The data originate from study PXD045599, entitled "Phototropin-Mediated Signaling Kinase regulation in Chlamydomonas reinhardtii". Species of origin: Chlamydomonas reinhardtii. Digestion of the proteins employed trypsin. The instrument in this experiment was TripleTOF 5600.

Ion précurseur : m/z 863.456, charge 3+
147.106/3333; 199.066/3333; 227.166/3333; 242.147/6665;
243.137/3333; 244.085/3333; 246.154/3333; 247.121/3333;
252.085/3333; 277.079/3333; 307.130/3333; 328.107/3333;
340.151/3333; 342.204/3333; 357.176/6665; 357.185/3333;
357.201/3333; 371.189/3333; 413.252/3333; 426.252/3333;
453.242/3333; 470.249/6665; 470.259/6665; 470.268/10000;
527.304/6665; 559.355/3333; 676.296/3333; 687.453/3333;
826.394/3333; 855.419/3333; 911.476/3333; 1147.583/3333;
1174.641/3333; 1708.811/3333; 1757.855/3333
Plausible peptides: {"LQDIIAILGM[Oxidation]DELSEEDKLTVAR": "fairly high, 90%"}
Calculated monoisotopic mass: 2587.3415 Da | Bond coverage: 9 of 22 | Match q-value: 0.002 | Species: Chlamydomonas reinhardtii | Termini: one end was not made by the enzyme | Order not fixed by the main ion series: L1-Q2, I5-L8, M10-L13, S14-D17, L19-V21, A22-R23
Interpreted peaks: 242.147 = b2, 246.154 = y2, 340.151 = b3-NH3, 342.204 = int. DII, 357.176 = b3, 453.242 = b4-NH3, 470.259 = b4, 559.355 = y5, 687.453 = y6, 826.394 = y14(2+), 1147.583 = y10, 1708.811 = y15